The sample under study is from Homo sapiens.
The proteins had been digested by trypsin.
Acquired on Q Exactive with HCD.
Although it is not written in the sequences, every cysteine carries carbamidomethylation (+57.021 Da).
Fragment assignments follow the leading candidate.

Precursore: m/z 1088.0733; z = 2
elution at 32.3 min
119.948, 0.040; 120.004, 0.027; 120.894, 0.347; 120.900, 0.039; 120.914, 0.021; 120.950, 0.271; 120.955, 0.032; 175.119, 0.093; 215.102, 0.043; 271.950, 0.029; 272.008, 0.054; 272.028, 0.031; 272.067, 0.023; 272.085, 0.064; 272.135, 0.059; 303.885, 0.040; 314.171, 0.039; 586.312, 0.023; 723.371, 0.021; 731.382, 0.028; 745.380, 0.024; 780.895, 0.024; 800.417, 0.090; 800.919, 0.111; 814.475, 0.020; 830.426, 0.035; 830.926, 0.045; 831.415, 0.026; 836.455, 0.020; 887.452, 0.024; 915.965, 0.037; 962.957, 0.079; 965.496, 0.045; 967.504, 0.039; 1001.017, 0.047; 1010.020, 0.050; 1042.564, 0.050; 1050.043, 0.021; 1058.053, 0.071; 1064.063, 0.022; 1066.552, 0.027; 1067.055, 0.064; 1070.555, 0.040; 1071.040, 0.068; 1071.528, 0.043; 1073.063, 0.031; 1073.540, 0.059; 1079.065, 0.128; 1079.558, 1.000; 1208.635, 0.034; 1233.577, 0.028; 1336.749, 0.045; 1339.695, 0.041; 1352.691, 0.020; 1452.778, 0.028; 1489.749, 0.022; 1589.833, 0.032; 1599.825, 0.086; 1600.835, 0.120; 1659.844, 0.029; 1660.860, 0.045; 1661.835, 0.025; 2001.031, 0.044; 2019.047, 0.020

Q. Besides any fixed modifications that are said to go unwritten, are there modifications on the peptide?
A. No, nothing to report.

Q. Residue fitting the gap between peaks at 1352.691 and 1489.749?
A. gap=137.058; residue=histidine (H); residue mass=137.059

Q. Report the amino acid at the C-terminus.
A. Arginine (R).

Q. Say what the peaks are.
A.
- 175.119: y1
- 586.312: b5
- 723.371: b6
- 745.380: b13++
- 780.895: b14++
- 830.426: b15++
- 830.926: b15++ isotope
- 836.455: b7
- 887.452: b16++
- 915.965: b17++
- 965.496: b18++
- 967.504: y10
- 1001.017: b19++
- 1010.020: y19++
- 1079.065: parent-H2O++
- 1079.558: parent-NH3++
- 1208.635: b10
- 1339.695: y13
- 1352.691: b12
- 1452.778: y14
- 1489.749: b13
- 1589.833: y15
- 1659.844: b15
- 1660.860: y16
- 2001.031: b19
- 2019.047: y19

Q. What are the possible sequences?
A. RINMAHLCVIGSHAVNGVAR
Confidence: 99%

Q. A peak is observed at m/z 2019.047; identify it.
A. At m/z 2019.047 the ion is y19, which denotes the last 19 residues (INMAHLCVIGSHAVNGVAR), charge 1+.

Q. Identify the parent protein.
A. Glycogen phosphorylase, brain form (PYGB, P11216), residues 439 to 458.

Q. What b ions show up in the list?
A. b5, b6, b7, b10, b12, b13, b14, b15, b16, b17, b18 and b19.

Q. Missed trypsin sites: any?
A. The missed-cleavage count is 1, with no cut after R1.